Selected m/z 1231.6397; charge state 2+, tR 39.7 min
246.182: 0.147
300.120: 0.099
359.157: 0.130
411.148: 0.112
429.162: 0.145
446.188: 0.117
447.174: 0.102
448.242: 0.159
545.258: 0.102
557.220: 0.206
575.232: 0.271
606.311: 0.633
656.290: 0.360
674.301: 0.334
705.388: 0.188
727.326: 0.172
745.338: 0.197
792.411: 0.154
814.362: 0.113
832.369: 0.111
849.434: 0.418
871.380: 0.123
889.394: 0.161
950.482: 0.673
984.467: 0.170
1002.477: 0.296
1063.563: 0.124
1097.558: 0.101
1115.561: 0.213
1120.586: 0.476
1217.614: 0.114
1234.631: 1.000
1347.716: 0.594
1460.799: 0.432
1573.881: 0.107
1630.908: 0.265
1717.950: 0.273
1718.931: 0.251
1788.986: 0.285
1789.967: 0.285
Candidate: ESTEQVASGLLINGITGSVGTSDVK
Match confidence: possible
Alternative assignments: ESTEQVASGILINGITGSVGTSDVK [unlikely]; ESTEQVASGLLLNGITGSVGTSDVK [unlikely]
Fragment matches under the best match:
  246.182 y2
  300.120 b3-H2O
  359.157 int. TEQ
  429.162 b4-H2O
  446.188 int. STEQ
  447.174 b4
  448.242 y4
  557.220 b5-H2O
  575.232 b5
  606.311 y6
  656.290 b6-H2O
  674.301 b6
  727.326 b7-H2O
  745.338 b7
  792.411 y8
  814.362 b8-H2O
  832.369 b8
  849.434 y9
  871.380 b9-H2O
  889.394 b9
  950.482 y10
  984.467 b10-H2O
  1002.477 b10
  1063.563 y11
  1097.558 b11-H2O
  1115.561 b11
  1120.586 y12
  1217.614 y13-NH3
  1234.631 y13
  1347.716 y14
  1460.799 y15
  1573.881 y16
  1630.908 y17
  1717.950 y18
  1788.986 y19

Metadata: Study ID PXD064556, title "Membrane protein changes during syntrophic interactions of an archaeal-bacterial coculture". Species listed for the study: Nitratidesulfovibrio vulgaris str. Hildenborough and Methanococcus maripaludis S2. Conditions of this sample: treatment: monoculture; material: whole cells; medium: CCMA medium, anaerobic, 37 °C; time: stationary phase. Digestion enzyme: trypsin. These are HCD spectra acquired on Orbitrap Exploris 480.